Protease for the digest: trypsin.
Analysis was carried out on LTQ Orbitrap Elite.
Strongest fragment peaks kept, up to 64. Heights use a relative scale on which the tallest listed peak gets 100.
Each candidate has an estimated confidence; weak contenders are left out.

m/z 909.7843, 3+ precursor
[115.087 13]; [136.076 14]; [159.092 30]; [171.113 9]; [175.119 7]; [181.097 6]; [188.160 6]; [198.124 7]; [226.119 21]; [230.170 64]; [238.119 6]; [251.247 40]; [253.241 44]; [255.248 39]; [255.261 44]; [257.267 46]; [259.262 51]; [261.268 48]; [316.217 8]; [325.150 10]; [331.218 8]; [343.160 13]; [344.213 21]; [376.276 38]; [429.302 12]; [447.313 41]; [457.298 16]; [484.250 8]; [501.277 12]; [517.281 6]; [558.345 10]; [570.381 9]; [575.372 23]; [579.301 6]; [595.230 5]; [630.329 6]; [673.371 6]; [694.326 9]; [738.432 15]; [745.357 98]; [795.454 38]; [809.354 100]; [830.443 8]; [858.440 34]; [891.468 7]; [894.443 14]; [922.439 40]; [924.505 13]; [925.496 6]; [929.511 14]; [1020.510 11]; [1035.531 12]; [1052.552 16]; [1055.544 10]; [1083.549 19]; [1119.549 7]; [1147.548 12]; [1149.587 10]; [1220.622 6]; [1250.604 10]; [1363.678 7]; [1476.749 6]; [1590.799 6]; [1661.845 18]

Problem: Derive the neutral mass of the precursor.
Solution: 2726.331 Da, which is the difference m/z − 1.00728 multiplied by 3.

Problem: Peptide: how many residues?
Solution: Its length is 20 residues.

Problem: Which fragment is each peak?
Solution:
376.276  y_1 +K(+229.16)
447.313  y_2 +A
575.372  y_3 +Q
738.432  y_4 +Y
795.454  y_5 +G
924.505  y_6 +E
1052.552  y_7 +Q
331.218  b_1 +(+229.16)-T
579.301  b_3 +TM(+15.99)
694.326  b_4 +D
809.354  b_5 +D
922.439  b_6 +L
1147.548  b_8 +PQ
429.302  y_2-18
558.345  y_3-17
1035.531  y_7-17
1220.622  y_8-18
894.443  y_14-18(2+)
630.329  b_4-64
745.357  b_5-64
858.440  b_6-64
1083.549  b_8-64
1119.549  a_8
343.160  int PTGS
136.076  imm Y
159.092  imm W
230.170  cleaved tag

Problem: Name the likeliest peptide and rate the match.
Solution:
- (+229.16)-TTM(+15.99)DDLPQPTGSWQEGYQAK(+229.16), 99%

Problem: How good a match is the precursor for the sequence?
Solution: That is an error of +1.7 ppm, since the calculated m/z is 909.7827.

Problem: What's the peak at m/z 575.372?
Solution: The peak at m/z 575.372 is y_3: the last 3 residues (QAK), charge 1+.